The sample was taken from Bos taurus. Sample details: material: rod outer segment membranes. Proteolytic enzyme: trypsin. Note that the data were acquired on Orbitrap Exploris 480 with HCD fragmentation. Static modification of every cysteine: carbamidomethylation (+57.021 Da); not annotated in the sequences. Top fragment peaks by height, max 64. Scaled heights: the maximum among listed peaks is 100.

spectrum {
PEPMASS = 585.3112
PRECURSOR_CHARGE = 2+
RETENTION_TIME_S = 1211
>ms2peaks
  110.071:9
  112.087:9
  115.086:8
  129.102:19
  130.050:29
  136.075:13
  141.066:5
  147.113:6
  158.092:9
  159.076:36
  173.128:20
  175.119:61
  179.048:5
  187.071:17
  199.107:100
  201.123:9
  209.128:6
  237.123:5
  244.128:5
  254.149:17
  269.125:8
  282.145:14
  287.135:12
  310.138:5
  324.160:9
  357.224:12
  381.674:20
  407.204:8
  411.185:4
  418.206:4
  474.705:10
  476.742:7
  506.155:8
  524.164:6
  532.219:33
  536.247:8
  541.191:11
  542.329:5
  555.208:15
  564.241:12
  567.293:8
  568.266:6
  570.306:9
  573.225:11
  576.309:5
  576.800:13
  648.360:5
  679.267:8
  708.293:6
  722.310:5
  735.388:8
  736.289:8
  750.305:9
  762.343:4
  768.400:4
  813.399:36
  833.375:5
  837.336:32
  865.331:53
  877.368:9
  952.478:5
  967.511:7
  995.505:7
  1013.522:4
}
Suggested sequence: SIRPGHSPYR
Assignment confidence: confident, 99%
Modified residues: none
Elemental formula: C51H80N18O14
Error: -2.0 ppm
Intensity explained: 29%
Bonds covered: 5 of 9
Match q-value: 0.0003
Source protein: Neutral alpha-glucosidase AB (GANAB, F1N6Y1)
Organism: Bos taurus
Precursor neutral mass: 1168.608 Da
Order not shown by the fragments: S1-I2, P4-H6, P8-Y9
Peak annotations: {"110.071": "H immonium", "112.087": "R-17 immonium", "136.075": "Y immonium", "158.092": "y1-17", "173.128": "a2", "175.119": "y1", "201.123": "b2", "357.224": "b3", "407.204": "y7^2", "418.206": "y3-17", "476.742": "y8-17^2", "576.309": "prec-18^2", "576.800": "prec-17^2", "648.360": "b6", "735.388": "b7", "813.399": "y7", "952.478": "y8-17", "967.511": "a9", "995.505": "b9"}